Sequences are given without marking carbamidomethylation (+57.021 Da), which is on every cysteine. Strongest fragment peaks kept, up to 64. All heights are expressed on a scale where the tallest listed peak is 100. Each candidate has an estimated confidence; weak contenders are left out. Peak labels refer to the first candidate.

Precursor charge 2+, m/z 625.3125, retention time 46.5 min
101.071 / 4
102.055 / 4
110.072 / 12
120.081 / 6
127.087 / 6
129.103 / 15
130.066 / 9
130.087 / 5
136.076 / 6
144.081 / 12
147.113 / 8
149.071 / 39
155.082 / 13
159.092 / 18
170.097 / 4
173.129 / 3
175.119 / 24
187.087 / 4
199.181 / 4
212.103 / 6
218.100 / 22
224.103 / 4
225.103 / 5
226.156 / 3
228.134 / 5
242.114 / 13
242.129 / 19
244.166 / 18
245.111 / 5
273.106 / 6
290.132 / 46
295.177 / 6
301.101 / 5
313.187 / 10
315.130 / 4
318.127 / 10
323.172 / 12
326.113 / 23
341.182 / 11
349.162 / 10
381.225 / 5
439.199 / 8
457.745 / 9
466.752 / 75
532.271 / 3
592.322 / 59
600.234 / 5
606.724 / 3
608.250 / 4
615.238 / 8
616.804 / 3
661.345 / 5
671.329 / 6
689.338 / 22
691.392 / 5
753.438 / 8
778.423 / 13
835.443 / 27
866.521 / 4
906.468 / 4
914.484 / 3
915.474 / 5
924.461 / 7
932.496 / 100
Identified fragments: 147.113 y1+ +K | 244.166 y2+ +P | 381.225 y3+ +H | 592.322 y5+ +PN | 691.392 y6+ +V | 778.423 y7+ +S | 835.443 y8+ +G | 932.496 y9+ +P | 466.752 y9++ | 532.271 y10++ +M | 318.127 b2+ +WM | 129.103 y1-H2O+ | 130.087 y1-NH3+ | 226.156 y2-H2O+ | 914.484 y9-H2O+ | 915.474 y9-NH3+ | 457.745 y9-H2O++ | 290.132 a2+ | 616.804 prec-NH3++ | 127.087 internal PG-CO | 155.082 internal PG | 212.103 internal PN | 224.103 internal PGS-H2O | 242.114 internal PGS | 341.182 internal PGSV | 349.162 internal PNH | 110.072 immonium H | 159.092 immonium W
Putative IDs:
- WMPGSVPNHPK [high, 99%]
Molecular formula: C57H84N16O14S; Mass error: +2.5 ppm; Bonds covered: 9 of 10; Source protein: Beta-1,3-galactosyl-O-glycosyl-glycoprotein beta-1,6-N-acetylglucosaminyltransferase 3 (GCNT3, O95395); Protein positions: 341-351; Measured neutral mass: 1248.610 Da; Order taken from the database: P7-N8

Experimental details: The sample was obtained from Homo sapiens. Experimental condition: material: saliva; clinical group: healthy; fraction: 1. enzyme=trypsin. Fragmentation was carried out by HCD.